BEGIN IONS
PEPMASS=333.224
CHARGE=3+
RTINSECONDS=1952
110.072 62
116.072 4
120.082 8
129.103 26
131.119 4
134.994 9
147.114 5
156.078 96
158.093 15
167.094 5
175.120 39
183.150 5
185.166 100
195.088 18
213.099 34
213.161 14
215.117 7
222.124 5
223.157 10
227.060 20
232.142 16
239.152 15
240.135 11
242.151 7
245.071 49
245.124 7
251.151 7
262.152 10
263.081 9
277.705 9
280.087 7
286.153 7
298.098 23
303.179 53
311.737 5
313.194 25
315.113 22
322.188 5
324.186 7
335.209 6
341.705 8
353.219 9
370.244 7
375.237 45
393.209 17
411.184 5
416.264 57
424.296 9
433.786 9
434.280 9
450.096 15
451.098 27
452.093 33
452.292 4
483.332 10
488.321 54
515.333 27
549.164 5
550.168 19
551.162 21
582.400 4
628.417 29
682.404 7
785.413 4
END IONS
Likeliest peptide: IQKLVLAGR (high)
Chemical formula: C45H84N14O11
Cleavages seen: 7 of 8
Ion assignments:
| m/z | ion |
|---|---|
| 158.093 | y1-NH3 |
| 175.120 | y1 |
| 215.117 | y2-NH3 |
| 232.142 | y2 |
| 242.151 | b2 |
| 286.153 | y3-NH3 |
| 303.179 | y3 |
| 353.219 | b3-NH3 |
| 370.244 | b3 |
| 416.264 | y4 |
| 434.280 | y8-NH3²⁺ |
| 483.332 | b4 |
| 515.333 | y5 |
| 582.400 | b5 |
| 628.417 | y6 |

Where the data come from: The sample is from Homo sapiens. For digestion, trypsin was used. How were the ions fragmented? By HCD.